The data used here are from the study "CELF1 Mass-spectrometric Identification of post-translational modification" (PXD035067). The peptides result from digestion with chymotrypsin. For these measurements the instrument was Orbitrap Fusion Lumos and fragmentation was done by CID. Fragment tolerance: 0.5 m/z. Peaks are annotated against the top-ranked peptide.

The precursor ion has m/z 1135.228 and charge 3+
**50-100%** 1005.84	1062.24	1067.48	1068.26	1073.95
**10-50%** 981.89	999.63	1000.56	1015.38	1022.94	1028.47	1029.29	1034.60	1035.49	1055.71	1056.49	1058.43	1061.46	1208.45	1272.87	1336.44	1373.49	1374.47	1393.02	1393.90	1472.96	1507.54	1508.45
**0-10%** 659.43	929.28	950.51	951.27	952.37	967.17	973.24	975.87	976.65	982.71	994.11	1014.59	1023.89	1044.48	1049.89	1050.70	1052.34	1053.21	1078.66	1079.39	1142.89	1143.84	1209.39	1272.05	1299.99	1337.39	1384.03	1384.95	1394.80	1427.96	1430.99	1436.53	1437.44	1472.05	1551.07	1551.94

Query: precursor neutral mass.
That works out to 3402.662 Da: (m/z − 1.00728) × 3.

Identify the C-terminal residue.
Tryptophan [W].

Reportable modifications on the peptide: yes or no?
Nope.

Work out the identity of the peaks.
| m/z | ion |
|---|---|
| 1373.49 | y(23)(2+) |
| 1430.99 | y(24)(2+) +D |
| 659.43 | b(6) |
| 1044.48 | b(9) +KEQ |
| 950.51 | b(16)(2+) |
| 1014.59 | b(17)(2+) +Q |
| 1078.66 | b(18)(2+) +Q |
| 1208.45 | b(20)(2+) +QM |
| 1272.05 | b(21)(2+) +Q |
| 1336.44 | b(22)(2+) +Q |
| 1393.02 | b(23)(2+) +I |
| 1436.53 | b(24)(2+) +S |
| 1472.05 | b(25)(2+) +A |
| 1507.54 | b(26)(2+) +A |
| 1034.60 | b(27)(3+) +S |
| 1067.48 | b(28)(3+) +V |

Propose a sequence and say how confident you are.
1. ADTQKDKEQKRMAQQLQQQMQQISAASVW (confidence 0.99)

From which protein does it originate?
CUGBP Elav-like family member 1 (CELF1, Q92879), residues 186 to 214.

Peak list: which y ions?
y23 and y24.

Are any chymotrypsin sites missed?
It contains 1, located after L16.

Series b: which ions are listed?
b6, b9, b16, b17, b18, b20, b21, b22, b23, b24, b25, b26, b27 and b28.